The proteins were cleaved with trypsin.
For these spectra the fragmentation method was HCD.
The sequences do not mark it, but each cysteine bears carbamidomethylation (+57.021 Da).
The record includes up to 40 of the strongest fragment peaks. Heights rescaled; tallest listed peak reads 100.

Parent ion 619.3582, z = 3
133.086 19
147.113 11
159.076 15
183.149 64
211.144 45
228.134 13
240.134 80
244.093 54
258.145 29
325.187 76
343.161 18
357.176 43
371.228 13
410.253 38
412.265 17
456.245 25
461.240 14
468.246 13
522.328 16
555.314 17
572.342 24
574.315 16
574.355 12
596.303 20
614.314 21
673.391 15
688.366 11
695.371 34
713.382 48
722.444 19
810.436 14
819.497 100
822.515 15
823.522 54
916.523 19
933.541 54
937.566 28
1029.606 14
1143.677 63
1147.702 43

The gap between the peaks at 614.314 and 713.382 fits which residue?
They sit 99.068 apart, and that matches valine (V) (residue mass 99.068).

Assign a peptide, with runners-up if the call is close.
{"GTVLDQVPINPSLYLVK": "almost certain, 99%"}

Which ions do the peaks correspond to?
147.11 -> y1 | 159.08 -> b2 | 183.15 -> internal PI-CO | 211.14 -> internal PI | 228.13 -> internal QV | 240.13 -> b3-H2O | 244.09 -> internal DQ | 258.15 -> b3 | 325.19 -> internal QVP | 343.16 -> internal DQV | 357.18 -> internal LDQ | 371.23 -> b4 | 410.25 -> y7²⁺ | 456.25 -> internal VLDQ | 461.24 -> internal PSLY | 468.25 -> b5-H2O | 522.33 -> y4 | 572.34 -> y10²⁺ | 596.30 -> b6-H2O | 614.31 -> b6 | 673.39 -> internal PSLYLV | 695.37 -> b7-H2O | 713.38 -> b7 | 722.44 -> y6 | 810.44 -> b8 | 819.50 -> y7 | 933.54 -> y8 | 1029.61 -> y9-NH3 | 1143.68 -> y10